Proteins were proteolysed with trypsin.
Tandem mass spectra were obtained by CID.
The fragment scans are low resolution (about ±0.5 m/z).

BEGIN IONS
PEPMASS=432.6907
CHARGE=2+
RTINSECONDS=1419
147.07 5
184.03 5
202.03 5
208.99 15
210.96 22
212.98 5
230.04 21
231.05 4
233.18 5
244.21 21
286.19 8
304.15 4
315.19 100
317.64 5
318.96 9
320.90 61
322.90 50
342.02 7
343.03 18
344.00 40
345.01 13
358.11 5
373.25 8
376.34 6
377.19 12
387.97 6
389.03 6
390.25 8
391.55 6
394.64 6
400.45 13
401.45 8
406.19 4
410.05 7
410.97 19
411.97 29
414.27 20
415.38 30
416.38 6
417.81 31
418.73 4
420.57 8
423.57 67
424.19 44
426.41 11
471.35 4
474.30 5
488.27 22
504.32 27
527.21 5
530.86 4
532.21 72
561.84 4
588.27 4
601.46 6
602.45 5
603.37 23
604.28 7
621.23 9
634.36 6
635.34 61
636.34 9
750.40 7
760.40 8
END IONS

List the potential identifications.
NDFDEPK, probability 0.99

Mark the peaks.
147.07 (y1+); 202.03 (a2+); 230.04 (b2+); 244.21 (y2+); 373.25 (y3+); 377.19 (b3+); 423.57 (prec-H2O++); 488.27 (y4+); 621.23 (b5+); 635.34 (y5+); 636.34 (y5+ M+1); 750.40 (y6+)

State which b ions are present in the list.
b2, b3 and b5.

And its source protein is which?
Uncharacterized protein YceH (yceH, O34833), residues 97 to 103.